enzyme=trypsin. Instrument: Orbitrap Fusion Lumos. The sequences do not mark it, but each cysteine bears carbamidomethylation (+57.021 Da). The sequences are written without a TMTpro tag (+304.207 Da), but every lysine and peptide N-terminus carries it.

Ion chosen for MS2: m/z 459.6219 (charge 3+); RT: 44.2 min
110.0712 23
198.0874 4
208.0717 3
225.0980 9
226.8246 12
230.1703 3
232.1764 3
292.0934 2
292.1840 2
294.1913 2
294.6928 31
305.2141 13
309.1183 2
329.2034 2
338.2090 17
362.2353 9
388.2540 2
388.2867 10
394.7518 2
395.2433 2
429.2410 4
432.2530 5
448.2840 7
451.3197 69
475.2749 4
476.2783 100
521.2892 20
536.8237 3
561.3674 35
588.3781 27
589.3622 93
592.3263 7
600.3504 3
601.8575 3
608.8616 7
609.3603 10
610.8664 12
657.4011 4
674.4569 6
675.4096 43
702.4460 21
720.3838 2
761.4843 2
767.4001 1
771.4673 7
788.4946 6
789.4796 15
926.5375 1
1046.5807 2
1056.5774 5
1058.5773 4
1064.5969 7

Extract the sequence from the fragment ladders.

A neutral mass of 1375.844 Da follows from the precursor at m/z 459.6219 with charge 3+.

y-ion ladder, read starting at the C-terminus, from H2O plus a proton (19.018):
y1 451.3197: +432.3019 = K(+304.21)
y2 588.3781: +137.0584 = H
y3 675.4096: +87.0315 = S
y4 788.4946: +113.0850 = L/I
Going from the last y ion to the whole peptide (MH+): 588.36 = possibly Q + R, after taking off the terminal +304.21

Beginning at a proton (1.007), read the b ions from the N-terminus:
b1 362.2353: +361.2280 = G with the terminal +304.21
b2 476.2783: +114.0430 = N
b3 589.3622: +113.0839 = L/I
b4 702.4460: +113.0838 = L/I
b5 789.4796: +87.0336 = S
b6 926.5375: +137.0579 = H
Between the last b ion and the whole peptide (MH+ - H2O): 432.30 = K(+304.21)

So the match is GNLISHK, and its mass works out to 1375.843 Da. Caveat: nothing in these steps tells L from I.

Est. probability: 99%
Peak labels: 110.07 -> H immonium | 225.10 -> internal SH | 294.69 -> y2(2+) | 305.21 -> tag ion | 329.20 -> y3-H2O(2+) | 338.21 -> y3(2+) | 362.24 -> b1 | 394.75 -> y4(2+) | 448.28 -> a2 | 451.32 -> y1 | 476.28 -> b2 | 561.37 -> a3 | 588.38 -> y2 | 589.36 -> b3 | 657.40 -> y3-H2O | 675.41 -> y3 | 702.45 -> b4 | 761.48 -> a5 | 771.47 -> b5-H2O | 788.49 -> y4 | 789.48 -> b5 | 926.54 -> b6